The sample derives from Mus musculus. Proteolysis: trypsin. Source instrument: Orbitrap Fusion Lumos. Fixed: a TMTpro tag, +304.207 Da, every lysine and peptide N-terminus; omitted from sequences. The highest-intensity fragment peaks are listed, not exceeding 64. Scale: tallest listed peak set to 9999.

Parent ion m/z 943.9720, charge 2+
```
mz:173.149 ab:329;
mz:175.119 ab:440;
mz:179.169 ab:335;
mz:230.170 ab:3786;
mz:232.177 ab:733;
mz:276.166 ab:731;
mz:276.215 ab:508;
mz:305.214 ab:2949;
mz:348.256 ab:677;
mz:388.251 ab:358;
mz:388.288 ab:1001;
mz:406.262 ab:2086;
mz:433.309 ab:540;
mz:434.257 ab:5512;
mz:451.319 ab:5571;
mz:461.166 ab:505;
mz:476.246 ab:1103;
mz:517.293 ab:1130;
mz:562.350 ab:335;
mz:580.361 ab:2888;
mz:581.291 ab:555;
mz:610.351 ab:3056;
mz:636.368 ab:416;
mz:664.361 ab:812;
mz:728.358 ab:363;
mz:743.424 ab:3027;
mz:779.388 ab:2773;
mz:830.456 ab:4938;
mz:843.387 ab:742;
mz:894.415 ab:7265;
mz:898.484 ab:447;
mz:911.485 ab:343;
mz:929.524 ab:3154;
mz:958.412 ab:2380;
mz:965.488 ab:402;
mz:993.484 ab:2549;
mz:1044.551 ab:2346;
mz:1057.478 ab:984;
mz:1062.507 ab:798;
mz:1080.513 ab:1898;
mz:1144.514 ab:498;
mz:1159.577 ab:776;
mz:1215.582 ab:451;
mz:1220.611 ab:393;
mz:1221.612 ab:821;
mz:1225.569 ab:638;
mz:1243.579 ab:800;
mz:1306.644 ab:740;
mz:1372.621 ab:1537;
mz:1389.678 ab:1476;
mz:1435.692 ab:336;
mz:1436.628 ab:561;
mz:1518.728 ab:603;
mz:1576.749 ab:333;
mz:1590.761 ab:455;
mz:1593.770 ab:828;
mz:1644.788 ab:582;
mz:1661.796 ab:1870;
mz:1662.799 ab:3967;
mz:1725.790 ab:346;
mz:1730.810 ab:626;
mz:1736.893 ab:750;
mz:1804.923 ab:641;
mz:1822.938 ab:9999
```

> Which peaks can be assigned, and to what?
305.214 tag ion, 406.262 a(1), 433.309 y(1)-H2O, 434.257 b(1), 451.319 y(1), 517.293 b(2)-CH4SO, 562.350 y(2)-H2O, 580.361 y(2), 581.291 b(2), 664.361 b(3)-CH4SO, 728.358 b(3), 743.424 y(3), 779.388 b(4)-CH4SO, 830.456 y(4), 843.387 b(4), 894.415 b(5)-CH4SO, 929.524 y(5), 958.412 b(5), 993.484 b(6)-CH4SO, 1044.551 y(6), 1057.478 b(6), 1080.513 b(7)-CH4SO, 1144.514 b(7), 1159.577 y(7), 1243.579 b(8)-CH4SO, 1306.644 y(8), 1372.621 b(9)-CH4SO, 1389.678 y(9)-CH4SO, 1436.628 b(9)

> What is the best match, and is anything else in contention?
EM[Oxidation]FDDVSYEK
Confidence: 99%

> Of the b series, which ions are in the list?
b1, b2, b3, b4, b5, b6, b7 and b9.

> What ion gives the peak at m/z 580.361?
m/z 580.361 is y(2): the last 2 residues (EK), charge 1+.

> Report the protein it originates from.
Endoplasmic reticulum aminopeptidase 1 (Erap1, Q9EQH2), residues 420 to 429 (not unique: other genes encoding it, 1).

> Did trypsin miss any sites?
None.